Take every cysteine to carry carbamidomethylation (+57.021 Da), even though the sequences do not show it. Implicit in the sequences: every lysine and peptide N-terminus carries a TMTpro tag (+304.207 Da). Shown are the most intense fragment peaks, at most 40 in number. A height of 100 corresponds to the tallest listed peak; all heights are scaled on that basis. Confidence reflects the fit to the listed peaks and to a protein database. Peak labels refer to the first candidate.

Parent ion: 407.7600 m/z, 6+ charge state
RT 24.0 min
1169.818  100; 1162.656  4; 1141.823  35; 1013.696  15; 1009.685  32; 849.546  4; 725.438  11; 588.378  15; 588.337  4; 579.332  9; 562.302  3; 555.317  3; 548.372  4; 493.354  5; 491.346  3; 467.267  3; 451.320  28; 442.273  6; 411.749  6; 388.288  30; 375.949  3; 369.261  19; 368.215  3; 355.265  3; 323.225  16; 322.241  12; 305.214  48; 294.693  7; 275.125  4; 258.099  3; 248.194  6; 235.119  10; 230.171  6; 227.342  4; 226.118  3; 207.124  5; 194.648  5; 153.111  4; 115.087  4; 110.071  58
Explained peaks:
451.320,y1
588.378,y2
294.693,y2++
725.438,y3
411.749,y4++
588.337,y7++
369.261,b1++
1169.818,b2
467.267,y5-NH3++
1141.823,a2
207.124,internal-PH-CO
226.118,internal-PQ
235.119,internal-PH
275.125,internal-HH
110.071,imm H
305.214,intact tag
Proposed sequence: KKPPQQPHHK
P(correct): 99%
Next best: -
Modified residues: only the fixed ones
Order not shown by the fragments: P4-Q6

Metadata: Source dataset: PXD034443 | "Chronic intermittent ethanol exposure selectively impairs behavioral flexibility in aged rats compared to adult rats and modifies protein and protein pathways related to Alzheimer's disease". In terms of species, the sample is from Rattus norvegicus. For digestion, trypsin was used. What were the spectra measured on? Q Exactive HF.